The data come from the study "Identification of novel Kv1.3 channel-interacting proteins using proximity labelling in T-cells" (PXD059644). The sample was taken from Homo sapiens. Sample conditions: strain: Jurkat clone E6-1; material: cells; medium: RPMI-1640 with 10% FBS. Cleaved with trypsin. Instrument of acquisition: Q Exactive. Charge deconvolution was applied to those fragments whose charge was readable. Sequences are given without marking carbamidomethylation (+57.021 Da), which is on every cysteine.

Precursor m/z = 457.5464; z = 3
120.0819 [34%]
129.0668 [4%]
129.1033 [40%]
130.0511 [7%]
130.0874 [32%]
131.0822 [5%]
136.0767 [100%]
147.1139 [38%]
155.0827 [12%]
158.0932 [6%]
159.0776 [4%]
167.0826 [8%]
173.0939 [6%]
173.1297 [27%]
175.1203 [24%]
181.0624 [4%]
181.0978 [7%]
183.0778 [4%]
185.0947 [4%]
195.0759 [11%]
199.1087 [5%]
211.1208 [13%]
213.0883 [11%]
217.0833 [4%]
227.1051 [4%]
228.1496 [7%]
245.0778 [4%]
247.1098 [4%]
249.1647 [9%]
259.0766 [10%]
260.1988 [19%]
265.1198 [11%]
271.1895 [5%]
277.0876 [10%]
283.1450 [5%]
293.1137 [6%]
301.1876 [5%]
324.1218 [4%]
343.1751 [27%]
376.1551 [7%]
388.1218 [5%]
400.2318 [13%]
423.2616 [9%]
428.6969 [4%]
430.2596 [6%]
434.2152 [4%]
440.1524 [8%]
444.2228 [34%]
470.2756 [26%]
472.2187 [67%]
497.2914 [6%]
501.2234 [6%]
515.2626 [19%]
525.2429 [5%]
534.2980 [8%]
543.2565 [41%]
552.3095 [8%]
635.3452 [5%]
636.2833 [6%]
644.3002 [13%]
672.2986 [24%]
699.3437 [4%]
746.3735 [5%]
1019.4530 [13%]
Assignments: 136.08 immonium Y, 472.22 b4, 543.26 b5, 129.10 y1-H2O, 147.11 y1, 444.22 a4, 130.09 y1-NH3, 343.18 b3, 672.30 b6, 515.26 a5, 260.20 y2, 644.30 a6, 211.12 b2-NH3, 265.12 int. EY-CO, 259.08 int. EM(+15.99)-H2O, 277.09 int. EM(+15.99), 423.26 y3, 440.15 int. M(+15.99)EY, 552.31 y4, 534.30 y4-H2O, 228.15 b2, 293.11 int. EY, 635.35 y5-CH4SO, 525.24 b5-H2O, 699.34 y5, 217.08 int. DE-CO, 245.08 int. DE
Proposed sequence: ARDEAEM(+15.99)EYLK
Match confidence: 0.99
PTMs: oxidation on M7
Error: -0.7 ppm
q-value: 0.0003
Observed mass: 1369.617 Da
Stretches of unproven order: A1-R2